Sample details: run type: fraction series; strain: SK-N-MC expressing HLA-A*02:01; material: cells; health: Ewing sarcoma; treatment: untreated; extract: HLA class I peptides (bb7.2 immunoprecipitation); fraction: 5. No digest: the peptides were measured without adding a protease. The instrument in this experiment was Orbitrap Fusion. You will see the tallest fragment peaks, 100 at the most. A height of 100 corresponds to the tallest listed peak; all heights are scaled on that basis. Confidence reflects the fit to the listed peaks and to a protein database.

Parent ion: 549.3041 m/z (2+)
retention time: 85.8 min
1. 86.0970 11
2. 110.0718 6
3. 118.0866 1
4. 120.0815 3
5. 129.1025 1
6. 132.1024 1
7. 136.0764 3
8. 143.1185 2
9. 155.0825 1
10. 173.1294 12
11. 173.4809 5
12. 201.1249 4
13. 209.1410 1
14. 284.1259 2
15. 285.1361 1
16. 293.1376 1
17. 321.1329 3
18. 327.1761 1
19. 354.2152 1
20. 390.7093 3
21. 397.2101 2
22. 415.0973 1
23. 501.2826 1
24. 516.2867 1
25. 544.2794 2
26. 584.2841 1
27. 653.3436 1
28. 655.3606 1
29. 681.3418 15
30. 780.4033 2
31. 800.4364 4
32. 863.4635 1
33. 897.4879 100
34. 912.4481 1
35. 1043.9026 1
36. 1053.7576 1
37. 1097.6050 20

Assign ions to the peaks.
86.0970: L/I immonium; 110.0718: H immonium; 118.0866: y1; 120.0815: F immonium; 155.0825: PG internal; 173.1294: a2; 201.1249: b2; 284.1259: PGE internal; 285.1361: FH internal; 354.2152: y3; 397.2101: LPGE internal; 501.2826: y4; 544.2794: PGELF internal; 681.3418: PGELFH internal; 800.4364: y7; 897.4879: y8; 1097.6050: parent

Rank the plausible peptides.
SLPGELFHVV
Conf.: 99%
Other possibilities: none close

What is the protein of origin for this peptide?
S-adenosylmethionine sensor upstream of mTORC1 (SAMTOR, Q1RMZ1), residues 232 to 241.

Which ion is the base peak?
That's y8 at m/z 897.4879, in other words the last 8 residues (PGELFHVV), charge 1+.

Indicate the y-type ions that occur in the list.
y1, y3, y4, y7 and y8.